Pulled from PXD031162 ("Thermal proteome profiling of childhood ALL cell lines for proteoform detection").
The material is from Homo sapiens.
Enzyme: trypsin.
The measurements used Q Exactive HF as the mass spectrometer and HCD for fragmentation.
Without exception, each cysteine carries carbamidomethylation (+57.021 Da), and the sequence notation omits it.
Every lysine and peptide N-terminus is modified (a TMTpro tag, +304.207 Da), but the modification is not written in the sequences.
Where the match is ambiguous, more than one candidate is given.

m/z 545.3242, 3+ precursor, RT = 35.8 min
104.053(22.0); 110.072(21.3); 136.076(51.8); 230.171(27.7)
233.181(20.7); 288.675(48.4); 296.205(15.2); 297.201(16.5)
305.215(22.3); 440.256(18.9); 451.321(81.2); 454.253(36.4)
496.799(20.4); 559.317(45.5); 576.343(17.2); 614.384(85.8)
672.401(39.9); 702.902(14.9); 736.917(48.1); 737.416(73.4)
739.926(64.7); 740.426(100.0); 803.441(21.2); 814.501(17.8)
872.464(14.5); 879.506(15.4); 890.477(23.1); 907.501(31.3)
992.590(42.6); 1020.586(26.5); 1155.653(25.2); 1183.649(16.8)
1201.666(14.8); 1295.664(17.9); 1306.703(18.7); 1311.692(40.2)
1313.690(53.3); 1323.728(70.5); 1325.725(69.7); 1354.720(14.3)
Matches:
#1 RDIMSIYK (0.99)
Modifications: only the fixed ones | Elemental formula: C61[13C]14H126N14[15N]4O19S | Calculated mass: 1632.9518 Da | Intensity explained: 47% | Backbone bonds with an ion: 5 of 7 | Taxon: Homo sapiens | Neutral mass: 1632.951 Da | Order taken from the database: R1-D2, I3-M4
Peaks accounted for:
104.053(22.0) Imm-M; 110.072(21.3) ?; 136.076(51.8) Imm-Y; 230.171(27.7) ?
233.181(20.7) ?; 288.675(48.4) b2++; 296.205(15.2) ?; 297.201(16.5) ?
305.215(22.3) tag ion; 440.256(18.9) ?; 451.321(81.2) y1; 454.253(36.4) b5++
496.799(20.4) ?; 559.317(45.5) b2-NH3; 576.343(17.2) b2; 614.384(85.8) y2
672.401(39.9) b3-NH3; 702.902(14.9) ?; 736.917(48.1) ?; 737.416(73.4) ?
739.926(64.7) ?; 740.426(100.0) ?; 803.441(21.2) b4-NH3; 814.501(17.8) y4
872.464(14.5) ?; 879.506(15.4) a5; 890.477(23.1) b5-NH3; 907.501(31.3) b5
992.590(42.6) a6; 1020.586(26.5) b6; 1155.653(25.2) a7; 1183.649(16.8) b7
1201.666(14.8) ?; 1295.664(17.9) ?; 1306.703(18.7) ?; 1311.692(40.2) ?
1313.690(53.3) ?; 1323.728(70.5) ?; 1325.725(69.7) ?; 1354.720(14.3) ?